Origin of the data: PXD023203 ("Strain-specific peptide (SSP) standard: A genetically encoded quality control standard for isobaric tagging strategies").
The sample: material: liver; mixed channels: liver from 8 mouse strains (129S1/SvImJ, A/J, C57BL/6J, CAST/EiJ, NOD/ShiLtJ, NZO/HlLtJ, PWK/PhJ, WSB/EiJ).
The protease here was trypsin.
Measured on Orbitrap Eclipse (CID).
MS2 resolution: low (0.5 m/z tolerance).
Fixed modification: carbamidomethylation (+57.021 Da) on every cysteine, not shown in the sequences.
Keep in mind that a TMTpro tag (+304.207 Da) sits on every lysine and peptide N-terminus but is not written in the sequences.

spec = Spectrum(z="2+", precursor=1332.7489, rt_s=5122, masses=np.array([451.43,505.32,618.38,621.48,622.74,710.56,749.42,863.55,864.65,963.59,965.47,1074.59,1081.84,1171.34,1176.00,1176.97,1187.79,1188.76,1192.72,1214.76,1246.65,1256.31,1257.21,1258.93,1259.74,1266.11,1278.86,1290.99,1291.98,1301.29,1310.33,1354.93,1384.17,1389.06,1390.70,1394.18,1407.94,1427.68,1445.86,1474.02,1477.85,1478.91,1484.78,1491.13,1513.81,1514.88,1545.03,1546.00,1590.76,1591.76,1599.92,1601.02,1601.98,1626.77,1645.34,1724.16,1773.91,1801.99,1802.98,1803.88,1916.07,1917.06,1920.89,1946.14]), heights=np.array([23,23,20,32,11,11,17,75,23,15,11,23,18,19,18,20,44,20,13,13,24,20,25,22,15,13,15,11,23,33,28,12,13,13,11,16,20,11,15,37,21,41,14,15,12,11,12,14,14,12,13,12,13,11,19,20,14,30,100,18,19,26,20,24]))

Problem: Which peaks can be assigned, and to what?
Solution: 451.43 y1 | 621.48 y3 | 963.59 y6 | 1192.72 y8 | 1291.98 y9 | 1477.85 y11 | 1590.76 y12 | 1801.99 y14 | 1916.07 y15 | 505.32 b2 | 618.38 b3 | 749.42 b4 | 863.55 b5 | 1074.59 b7 | 1187.79 b8 | 1258.93 b9 | 1917.06 a15 | 864.65 b5 13C | 1188.76 b8 13C | 1259.74 b9 13C | 1591.76 y12 13C

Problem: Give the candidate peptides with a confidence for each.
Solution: TVLMNPNIAS(fo)VQTNEVGLK - 0.90

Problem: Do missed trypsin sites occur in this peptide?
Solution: Missed cleavages: none.

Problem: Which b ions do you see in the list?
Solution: b2, b3, b4, b5, b7, b8 and b9.

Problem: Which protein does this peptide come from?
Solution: Carbamoyl-phosphate synthase [ammonia], mitochondrial (Cps1, Q8C196), residues 459 to 477.